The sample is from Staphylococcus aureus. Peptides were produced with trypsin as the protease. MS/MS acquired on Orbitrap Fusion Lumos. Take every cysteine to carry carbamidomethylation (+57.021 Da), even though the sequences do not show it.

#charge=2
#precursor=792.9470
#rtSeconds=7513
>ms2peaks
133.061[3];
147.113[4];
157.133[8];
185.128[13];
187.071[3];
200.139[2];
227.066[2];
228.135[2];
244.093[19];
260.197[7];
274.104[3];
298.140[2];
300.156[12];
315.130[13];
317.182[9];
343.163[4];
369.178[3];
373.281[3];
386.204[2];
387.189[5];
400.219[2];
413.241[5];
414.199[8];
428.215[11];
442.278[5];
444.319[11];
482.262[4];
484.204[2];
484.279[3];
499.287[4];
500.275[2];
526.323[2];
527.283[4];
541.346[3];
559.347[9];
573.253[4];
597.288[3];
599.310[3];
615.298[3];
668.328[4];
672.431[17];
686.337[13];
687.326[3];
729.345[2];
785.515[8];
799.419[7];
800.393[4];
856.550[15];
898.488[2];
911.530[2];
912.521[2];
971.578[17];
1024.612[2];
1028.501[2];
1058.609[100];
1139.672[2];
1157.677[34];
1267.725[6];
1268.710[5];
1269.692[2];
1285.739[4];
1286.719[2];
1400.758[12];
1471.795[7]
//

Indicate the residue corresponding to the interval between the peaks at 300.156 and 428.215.
Gap: 128.059 | Match: glutamine (Q) | Residue mass: 128.059

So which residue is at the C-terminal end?
Lysine, i.e. K.

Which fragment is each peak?
- y1 +K, 147.11
- y2 +L, 260.20
- y3 +I, 373.28
- y4 +A, 444.32
- y5 +D, 559.35
- y6 +L, 672.43
- y7 +I, 785.52
- y8 +A, 856.55
- y9 +D, 971.58
- y10 +S, 1058.61
- y11 +V, 1157.68
- y12 +Q, 1285.74
- y13 +D, 1400.76
- y14 +A, 1471.80
- b2 +IA, 185.13
- b3 +D, 300.16
- b4 +Q, 428.22
- b5 +V, 527.28
- b7 +SD, 729.35
- y11-H2O, 1139.67
- y12-H2O, 1267.73
- y12-NH3, 1268.71
- b6-NH3, 597.29
- a2, 157.13
- a4, 400.22
- a5, 499.29
- int. AD, 187.07
- int. QV-CO, 200.14
- int. QV, 228.14
- int. DQ, 244.09
- int. SDA, 274.10
- int. ADQ, 315.13
- int. DQV, 343.16
- int. SDAI, 387.19
- int. DAIL, 413.24
- int. ADQV, 414.20

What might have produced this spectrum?
IADQVSDAILDAILK (0.99)

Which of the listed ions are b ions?
b2, b3, b4, b5 and b7.

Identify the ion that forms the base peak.
Peak at m/z 1058.609, assigned y10: the last 10 residues (SDAILDAILK), charge 1+.

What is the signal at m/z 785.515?
It is y7 at m/z 785.515: the last 7 residues (ILDAILK), charge 1+.